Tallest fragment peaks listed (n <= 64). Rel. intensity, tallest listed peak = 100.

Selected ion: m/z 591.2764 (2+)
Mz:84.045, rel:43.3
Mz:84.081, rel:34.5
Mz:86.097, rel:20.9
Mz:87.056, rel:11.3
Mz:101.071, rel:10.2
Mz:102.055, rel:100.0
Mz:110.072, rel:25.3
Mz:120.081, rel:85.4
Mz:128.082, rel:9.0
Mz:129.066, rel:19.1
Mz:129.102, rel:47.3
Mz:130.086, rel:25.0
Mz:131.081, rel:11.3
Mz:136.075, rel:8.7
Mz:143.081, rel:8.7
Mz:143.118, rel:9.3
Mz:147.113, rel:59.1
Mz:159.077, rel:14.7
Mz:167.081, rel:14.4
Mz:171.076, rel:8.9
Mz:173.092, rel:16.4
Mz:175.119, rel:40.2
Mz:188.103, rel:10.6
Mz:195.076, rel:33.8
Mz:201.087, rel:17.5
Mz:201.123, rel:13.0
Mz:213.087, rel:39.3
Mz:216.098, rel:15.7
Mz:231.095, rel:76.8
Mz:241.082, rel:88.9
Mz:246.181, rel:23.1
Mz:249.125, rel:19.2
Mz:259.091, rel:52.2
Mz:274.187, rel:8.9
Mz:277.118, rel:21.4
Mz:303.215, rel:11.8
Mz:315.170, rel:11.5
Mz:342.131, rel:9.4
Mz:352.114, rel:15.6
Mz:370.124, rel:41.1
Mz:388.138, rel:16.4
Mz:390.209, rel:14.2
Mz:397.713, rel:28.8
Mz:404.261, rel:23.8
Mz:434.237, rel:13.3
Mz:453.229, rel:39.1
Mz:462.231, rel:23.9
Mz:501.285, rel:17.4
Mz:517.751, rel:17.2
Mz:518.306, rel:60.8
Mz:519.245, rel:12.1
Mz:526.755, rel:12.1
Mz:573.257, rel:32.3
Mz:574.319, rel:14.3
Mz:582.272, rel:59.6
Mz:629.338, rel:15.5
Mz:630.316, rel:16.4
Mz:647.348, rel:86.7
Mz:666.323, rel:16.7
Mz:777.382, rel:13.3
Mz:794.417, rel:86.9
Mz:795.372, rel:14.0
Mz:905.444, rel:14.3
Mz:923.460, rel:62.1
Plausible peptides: {"EEEFENTRK": "firm"}
Modifications: none | Bond coverage: 8 of 8 | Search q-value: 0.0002 | Residues whose order the peaks leave open: none
Annotation:
mz,ion
147.113,y1 +K
303.215,y2 +R
404.261,y3 +T
518.306,y4 +N
647.348,y5 +E
794.417,y6 +F
397.713,y6²⁺
923.460,y7 +E
462.231,y7²⁺
526.755,y8²⁺ +E
259.091,b2 +EE
388.138,b3 +E
129.102,y1-H2O
130.086,y1-NH3
629.338,y5-H2O
630.316,y5-NH3
315.170,y5-H2O²⁺
905.444,y7-H2O
453.229,y7-H2O²⁺
517.751,y8-H2O²⁺
241.082,b2-H2O
370.124,b3-H2O
102.055,a1
231.095,a2
582.272,precursor-H2O²⁺
188.103,int. NT-CO
216.098,int. NT
249.125,int. EF-CO
277.118,int. EF
84.045,imm. E-H2O
84.081,imm. K-NH3
87.056,imm. N
120.081,imm. F

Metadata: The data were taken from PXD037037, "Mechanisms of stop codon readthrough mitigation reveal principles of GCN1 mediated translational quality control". The study's record names Caenorhabditis elegans and Homo sapiens. Proteins were digested with trypsin. Note that the data were acquired on Q Exactive HF with HCD fragmentation.